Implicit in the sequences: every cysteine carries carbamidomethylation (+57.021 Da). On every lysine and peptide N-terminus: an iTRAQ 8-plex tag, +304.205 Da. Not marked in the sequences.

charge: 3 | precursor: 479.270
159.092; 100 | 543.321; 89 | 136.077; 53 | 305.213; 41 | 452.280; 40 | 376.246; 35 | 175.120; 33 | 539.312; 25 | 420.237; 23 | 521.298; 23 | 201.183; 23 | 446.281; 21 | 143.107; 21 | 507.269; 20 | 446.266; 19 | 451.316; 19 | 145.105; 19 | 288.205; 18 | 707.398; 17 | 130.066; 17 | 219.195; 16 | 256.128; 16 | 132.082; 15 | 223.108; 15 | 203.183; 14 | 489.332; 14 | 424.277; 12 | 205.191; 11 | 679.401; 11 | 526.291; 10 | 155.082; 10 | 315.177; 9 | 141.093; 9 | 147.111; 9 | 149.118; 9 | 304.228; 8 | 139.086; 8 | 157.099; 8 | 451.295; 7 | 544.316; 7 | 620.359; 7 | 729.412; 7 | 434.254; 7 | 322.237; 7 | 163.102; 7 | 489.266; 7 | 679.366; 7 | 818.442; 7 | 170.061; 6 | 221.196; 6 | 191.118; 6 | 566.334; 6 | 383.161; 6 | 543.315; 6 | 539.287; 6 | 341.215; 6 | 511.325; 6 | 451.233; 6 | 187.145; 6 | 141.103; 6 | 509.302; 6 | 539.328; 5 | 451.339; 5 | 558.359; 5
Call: FSPAWPGTLR
Reliability: 99%
Explained intensity: 43%
Cleavages seen: 7 of 9
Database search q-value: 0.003
Order not fixed by the main ion series: P3-A4, G7-T8
Ion assignments: [(159.092, "immonium W"), (543.321, "y5"), (305.213, "intact tag"), (452.280, "b1"), (175.120, "y1"), (539.312, "b2"), (521.298, "b2-H2O"), (446.266, "y4"), (288.205, "y2"), (707.398, "b4"), (256.128, "int. SPA"), (526.291, "y5-NH3"), (729.412, "y6"), (511.325, "a2")]

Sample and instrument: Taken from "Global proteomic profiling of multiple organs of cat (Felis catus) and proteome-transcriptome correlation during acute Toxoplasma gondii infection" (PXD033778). The sample material stems from Felis catus. Sample details: time: 7 days post-infection. Cleavage enzyme: trypsin. The experiment used TripleTOF 5600 as its mass spectrometer.